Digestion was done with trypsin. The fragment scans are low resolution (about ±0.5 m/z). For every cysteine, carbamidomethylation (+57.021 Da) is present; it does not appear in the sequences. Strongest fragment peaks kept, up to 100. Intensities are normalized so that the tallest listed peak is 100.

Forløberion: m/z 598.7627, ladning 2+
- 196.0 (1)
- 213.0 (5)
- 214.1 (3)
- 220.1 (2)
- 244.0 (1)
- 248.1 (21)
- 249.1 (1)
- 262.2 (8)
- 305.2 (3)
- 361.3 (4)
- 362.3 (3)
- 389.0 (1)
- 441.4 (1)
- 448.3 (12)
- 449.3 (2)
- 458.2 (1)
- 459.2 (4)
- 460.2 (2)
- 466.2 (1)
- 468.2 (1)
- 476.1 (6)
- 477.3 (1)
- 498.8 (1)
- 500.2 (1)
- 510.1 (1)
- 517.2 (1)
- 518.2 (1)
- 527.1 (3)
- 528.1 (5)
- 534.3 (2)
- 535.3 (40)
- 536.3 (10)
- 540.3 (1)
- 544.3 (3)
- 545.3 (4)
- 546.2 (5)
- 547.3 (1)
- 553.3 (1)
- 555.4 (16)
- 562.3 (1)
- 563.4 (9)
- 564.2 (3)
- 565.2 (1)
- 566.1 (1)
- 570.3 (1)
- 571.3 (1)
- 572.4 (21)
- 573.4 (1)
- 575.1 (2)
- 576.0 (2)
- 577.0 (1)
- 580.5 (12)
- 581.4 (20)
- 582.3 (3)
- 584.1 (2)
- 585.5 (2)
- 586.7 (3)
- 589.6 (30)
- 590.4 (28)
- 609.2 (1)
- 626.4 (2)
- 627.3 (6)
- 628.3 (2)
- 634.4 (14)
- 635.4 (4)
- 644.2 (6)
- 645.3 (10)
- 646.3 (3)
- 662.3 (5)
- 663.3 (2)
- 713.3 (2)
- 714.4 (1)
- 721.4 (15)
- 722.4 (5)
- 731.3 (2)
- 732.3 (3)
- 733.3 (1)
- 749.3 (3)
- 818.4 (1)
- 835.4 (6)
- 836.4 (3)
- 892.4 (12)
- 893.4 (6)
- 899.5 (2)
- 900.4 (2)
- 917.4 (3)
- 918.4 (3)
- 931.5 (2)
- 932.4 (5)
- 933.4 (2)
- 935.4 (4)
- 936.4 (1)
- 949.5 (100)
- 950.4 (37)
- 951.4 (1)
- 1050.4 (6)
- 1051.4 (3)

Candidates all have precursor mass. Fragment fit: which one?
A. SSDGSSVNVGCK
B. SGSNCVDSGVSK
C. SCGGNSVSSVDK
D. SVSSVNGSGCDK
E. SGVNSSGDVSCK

C

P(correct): 99%
Fragment assignments:
| m/z | ion |
|---|---|
| 220.1 | a2 |
| 248.1 | b2 |
| 262.2 | y2 |
| 305.2 | b3 |
| 448.3 | y4 |
| 449.3 | y4 isotope |
| 459.2 | b5-17 |
| 460.2 | b5-17 isotope |
| 476.1 | b5 |
| 477.3 | b5 isotope |
| 535.3 | y5 |
| 536.3 | y5 isotope |
| 545.3 | b6-18 |
| 555.4 | y11^2 |
| 563.4 | b6 |
| 564.2 | b6 isotope |
| 589.6 | p-18^2 |
| 634.4 | y6 |
| 635.4 | y6 isotope |
| 644.2 | b7-18 |
| 645.3 | b7-17 |
| 646.3 | b7-17 isotope |
| 662.3 | b7 |
| 663.3 | b7 isotope |
| 721.4 | y7 |
| 722.4 | y7 isotope |
| 732.3 | b8-17 |
| 733.3 | b8-17 isotope |
| 749.3 | b8 |
| 835.4 | y8 |
| 892.4 | y9 |
| 893.4 | y9 isotope |
| 917.4 | b10-18 |
| 931.5 | y10-18 |
| 932.4 | y10-17 |
| 933.4 | y10-17 isotope |
| 935.4 | b10 |
| 936.4 | b10 isotope |
| 949.5 | y10 |
| 950.4 | y10 isotope |
| 1050.4 | b11 |
| 1051.4 | b11 isotope |